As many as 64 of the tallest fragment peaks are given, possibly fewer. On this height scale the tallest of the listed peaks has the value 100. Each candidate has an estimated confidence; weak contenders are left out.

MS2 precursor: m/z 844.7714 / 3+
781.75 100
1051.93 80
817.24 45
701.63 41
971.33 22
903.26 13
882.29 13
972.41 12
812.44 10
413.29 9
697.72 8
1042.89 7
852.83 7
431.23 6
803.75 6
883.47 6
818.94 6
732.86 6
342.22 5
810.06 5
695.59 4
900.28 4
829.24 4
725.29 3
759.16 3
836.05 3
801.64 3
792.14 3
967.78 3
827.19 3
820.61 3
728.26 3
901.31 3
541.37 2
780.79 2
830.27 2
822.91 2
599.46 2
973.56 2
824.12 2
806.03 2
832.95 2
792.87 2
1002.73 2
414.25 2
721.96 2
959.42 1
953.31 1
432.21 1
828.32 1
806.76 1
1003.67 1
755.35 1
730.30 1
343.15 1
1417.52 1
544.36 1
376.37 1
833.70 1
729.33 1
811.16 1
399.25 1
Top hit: [+42.0106]-SETAPAETAAPAPVEK[+229.1629]S[+79.9663]PAK[+229.1629]
Confidence: 99%
Molecular formula: C102[13C]8H181N24[15N]2O39P
Mass error: -0.1 ppm
Cleavages seen: 6 of 19
Observed mass: 2531.292 Da
Order not shown by the fragments: S1-A4, P5-A6, P11-K20
Fragment matches:
  413.29 b4-H2O
  414.25 b4-H2O 13C
  431.23 b4
  432.21 b4 13C
  701.63 y16+++
  728.26 b7
  729.33 b7 13C
  781.75 y10++
  803.75 y12-H3PO4++
  812.44 p-H3PO4+++
  817.24 y11++
  829.24 b8
  830.27 b8 13C
  882.29 b9-H2O
  883.47 b9-H2O 13C
  900.28 b9
  901.31 b9 13C
  903.26 y13++
  967.78 y14++
  971.33 b10
  972.41 b10 13C
  1051.93 y16++

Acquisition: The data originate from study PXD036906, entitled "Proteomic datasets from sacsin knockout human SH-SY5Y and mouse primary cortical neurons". Taxon: Mus musculus. Protein cleavage by trypsin. Fragmentation method: CID. Low-resolution MS/MS; allow 0.5 m/z on fragment masses.